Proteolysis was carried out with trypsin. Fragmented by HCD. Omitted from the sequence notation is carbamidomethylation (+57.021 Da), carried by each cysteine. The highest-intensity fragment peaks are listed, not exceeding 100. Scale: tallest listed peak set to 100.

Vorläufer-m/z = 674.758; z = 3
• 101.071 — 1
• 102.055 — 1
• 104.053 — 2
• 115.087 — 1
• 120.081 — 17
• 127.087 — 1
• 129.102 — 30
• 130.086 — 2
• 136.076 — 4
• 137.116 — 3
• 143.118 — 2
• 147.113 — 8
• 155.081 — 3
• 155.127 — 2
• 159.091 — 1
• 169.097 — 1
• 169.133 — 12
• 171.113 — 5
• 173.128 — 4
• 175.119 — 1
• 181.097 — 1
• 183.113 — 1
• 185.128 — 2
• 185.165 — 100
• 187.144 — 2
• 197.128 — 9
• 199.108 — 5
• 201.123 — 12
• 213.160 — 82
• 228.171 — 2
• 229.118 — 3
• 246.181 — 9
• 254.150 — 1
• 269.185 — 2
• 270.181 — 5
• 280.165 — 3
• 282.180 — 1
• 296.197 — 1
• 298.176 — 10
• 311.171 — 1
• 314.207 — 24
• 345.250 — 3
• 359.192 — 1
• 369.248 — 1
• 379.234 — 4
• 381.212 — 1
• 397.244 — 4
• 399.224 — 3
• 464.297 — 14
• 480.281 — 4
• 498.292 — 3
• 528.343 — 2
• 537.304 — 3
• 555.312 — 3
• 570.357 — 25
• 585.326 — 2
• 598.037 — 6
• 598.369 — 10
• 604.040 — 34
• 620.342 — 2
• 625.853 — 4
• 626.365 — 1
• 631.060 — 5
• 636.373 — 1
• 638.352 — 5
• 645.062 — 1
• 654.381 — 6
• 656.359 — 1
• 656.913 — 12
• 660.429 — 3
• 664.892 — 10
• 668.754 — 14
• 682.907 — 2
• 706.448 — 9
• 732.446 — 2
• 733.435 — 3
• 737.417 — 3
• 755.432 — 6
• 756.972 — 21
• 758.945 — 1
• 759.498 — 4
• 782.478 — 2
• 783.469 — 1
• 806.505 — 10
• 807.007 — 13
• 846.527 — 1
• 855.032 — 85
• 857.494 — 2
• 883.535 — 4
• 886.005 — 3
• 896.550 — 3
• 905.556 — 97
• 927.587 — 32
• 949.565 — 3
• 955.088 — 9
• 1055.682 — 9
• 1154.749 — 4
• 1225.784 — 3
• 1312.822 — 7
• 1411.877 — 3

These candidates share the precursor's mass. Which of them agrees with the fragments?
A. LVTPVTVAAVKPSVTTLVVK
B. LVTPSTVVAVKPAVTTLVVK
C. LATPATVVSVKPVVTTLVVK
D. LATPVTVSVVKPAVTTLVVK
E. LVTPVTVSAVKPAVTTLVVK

E

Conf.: confident, 99%
Ion assignments: 129.102 is y1-H2O | 130.086 is y1-NH3 | 143.118 is int. AV-CO | 147.113 is y1 | 169.097 is int. PA | 169.133 is int. PV-CO | 171.113 is int. AV | 173.128 is y3++ | 181.097 is int. TP-H2O | 183.113 is int. VT-H2O | 185.165 is a2 | 197.128 is int. PV | 199.108 is int. TP | 201.123 is int. VT | 213.160 is b2 | 228.171 is y2-H2O | 246.181 is y2 | 280.165 is int. VTP-H2O | 296.197 is b3-H2O | 298.176 is int. VTP | 314.207 is b3 | 345.250 is y3 | 359.192 is int. TVSA | 397.244 is int. VTPV | 399.224 is int. TPVT | 464.297 is y9++ | 528.343 is y10++ | 555.312 is int. PVTVSA | 570.357 is y17+++ | 604.040 is y18+++ | 656.913 is y13++ | 660.429 is y6 | 668.754 is p-H2O+++ | 706.448 is y14++ | 732.446 is b15++ | 756.972 is y15++ | 759.498 is y7 | 806.505 is y16++ | 807.007 is y16++ isotope | 855.032 is y17++ | 896.550 is y18-H2O++ | 905.556 is y18++ | 927.587 is y9 | 949.565 is b10-H2O | 955.088 is y19++ | 1055.682 is y10 | 1154.749 is y11 | 1225.784 is y12 | 1312.822 is y13 | 1411.877 is y14